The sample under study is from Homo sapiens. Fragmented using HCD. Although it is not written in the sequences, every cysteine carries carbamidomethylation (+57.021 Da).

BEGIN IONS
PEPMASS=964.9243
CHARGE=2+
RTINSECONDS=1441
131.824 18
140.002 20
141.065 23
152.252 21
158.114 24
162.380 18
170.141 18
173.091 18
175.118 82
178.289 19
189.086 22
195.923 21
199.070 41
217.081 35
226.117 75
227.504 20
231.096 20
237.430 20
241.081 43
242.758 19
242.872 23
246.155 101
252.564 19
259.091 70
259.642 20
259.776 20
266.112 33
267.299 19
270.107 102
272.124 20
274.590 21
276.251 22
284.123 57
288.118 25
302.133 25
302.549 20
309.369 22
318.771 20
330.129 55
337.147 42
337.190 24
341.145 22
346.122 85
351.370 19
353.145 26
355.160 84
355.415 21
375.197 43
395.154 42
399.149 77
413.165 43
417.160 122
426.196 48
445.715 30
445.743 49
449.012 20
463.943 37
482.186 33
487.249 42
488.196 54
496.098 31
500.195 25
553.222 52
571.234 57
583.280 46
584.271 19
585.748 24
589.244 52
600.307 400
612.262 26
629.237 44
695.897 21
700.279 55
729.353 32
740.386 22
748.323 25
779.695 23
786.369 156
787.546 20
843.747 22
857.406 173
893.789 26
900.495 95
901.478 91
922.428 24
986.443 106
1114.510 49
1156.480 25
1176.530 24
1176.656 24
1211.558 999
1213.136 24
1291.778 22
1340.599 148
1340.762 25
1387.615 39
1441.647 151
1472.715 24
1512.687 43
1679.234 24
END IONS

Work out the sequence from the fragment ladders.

Converting the precursor at m/z 964.9243 (2+) to neutral mass gives 1927.834 Da.

Beginning at water plus a proton (19.018), read the y ions from the C-terminus:
y1 175.118: +156.100 = R
y2 246.155: +71.037 = A
y3 375.197: +129.042 = E
y5 600.307: +225.110 = a gap that fits P + Q (order open)
y6 729.353: +129.046 = E
y7 786.369: +57.016 = G
y8 857.406: +71.037 = A
y9 986.443: +129.037 = E
y10 1114.510: +128.067 = Q
y11 1211.558: +97.048 = P
y12 1340.599: +129.041 = E
y13 1441.647: +101.048 = T
y14 1512.687: +71.040 = A
Between the last y ion and the whole peptide (MH+): 416.15 = an unassigned stretch

b series | from N-terminus | start H+ (1.007):
b 288.118: +287.111 = a gap that fits T + W (order open)
b 417.160: +129.042 = E
b 488.196: +71.036 = A
b 589.244: +101.048 = T

Result: (287.111 Da)EATEPQEAGE(225.110 Da)EAR, incomplete where a mass is shown.

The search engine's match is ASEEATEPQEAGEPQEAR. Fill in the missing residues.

The gap of 287.111 is ASE, calculated 287.112.
The gap of 225.110 is PQ, calculated 225.111.
The peptide's calculated mass is 1927.840 Da.

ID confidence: 99%
Annotation:
b2-H2O: 141.065
internal-AT: 173.091
y1: 175.118
internal-SE-CO: 189.086
internal-SE-H2O: 199.070
internal-SE: 217.081
internal-PQ: 226.117
internal-TE: 231.096
internal-EE-H2O: 241.081
y2: 246.155
internal-EE: 259.091
internal-GEP-H2O: 266.112
b3-H2O: 270.107
internal-GEP: 284.123
b3: 288.118
internal-EAT: 302.133
internal-EEA: 330.129
internal-EPQ-H2O: 337.147
internal-SEE: 346.122
internal-EPQ: 355.160
y3: 375.197
b4-H2O: 399.149
b4: 417.160
internal-PQEA: 426.196
b5: 488.196
b6-H2O: 571.234
y5-NH3: 583.280
b6: 589.244
y5: 600.307
internal-PQEAGE: 612.262
b7-H2O: 700.279
y6: 729.353
y7: 786.369
y8: 857.406
y9: 986.443
y10: 1114.510
y11: 1211.558
y12: 1340.599
y13: 1441.647
y14: 1512.687